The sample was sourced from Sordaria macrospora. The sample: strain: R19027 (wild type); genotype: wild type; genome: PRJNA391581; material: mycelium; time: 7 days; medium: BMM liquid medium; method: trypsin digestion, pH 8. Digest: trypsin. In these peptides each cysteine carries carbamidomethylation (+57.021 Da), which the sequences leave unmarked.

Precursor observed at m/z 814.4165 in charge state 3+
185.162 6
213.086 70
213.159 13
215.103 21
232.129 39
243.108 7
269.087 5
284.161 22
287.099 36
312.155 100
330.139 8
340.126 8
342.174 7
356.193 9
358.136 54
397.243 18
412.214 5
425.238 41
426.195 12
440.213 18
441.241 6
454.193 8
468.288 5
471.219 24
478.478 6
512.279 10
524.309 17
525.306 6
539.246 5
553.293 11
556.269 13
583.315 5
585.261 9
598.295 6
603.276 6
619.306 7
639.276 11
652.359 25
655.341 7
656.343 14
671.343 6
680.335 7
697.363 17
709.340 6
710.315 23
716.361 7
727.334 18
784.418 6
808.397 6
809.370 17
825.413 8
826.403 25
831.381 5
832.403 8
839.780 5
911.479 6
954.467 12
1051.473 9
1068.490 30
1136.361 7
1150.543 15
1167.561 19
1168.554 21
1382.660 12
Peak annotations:
232.129  y2
784.418  y8
287.099  b3
358.136  b4
471.219  b5
585.261  b6
727.334  b8
826.403  b9
954.467  b10
1167.561  b12
215.103  y2-NH3
269.087  b3-H2O
340.126  b4-H2O
454.193  b5-NH3
639.276  b7-NH3
710.315  b8-NH3
809.370  b9-NH3
1051.473  b11-NH3
1150.543  b12-NH3
330.139  a4
213.086  PD internal
213.159  VL internal
243.108  QN internal
312.155  PDV internal
342.174  VQN internal
356.193  GNAI internal
425.238  PDVL internal
441.241  VQNV internal
524.309  PDVLV internal
1168.554  b12 13C
Best hit: DGNAINAAVQNVVDLYGAPDVLVN (probable, 90%)
Molecular formula: C106H169N29O37; Bond coverage: 10 of 23; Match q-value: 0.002; Protein: D-arabinitol 2-dehydrogenase (SMACR_06320, A0A8S8ZYX7); Location: 177-200; Measured neutral mass: 2440.228 Da; Specificity: one end was not made by the enzyme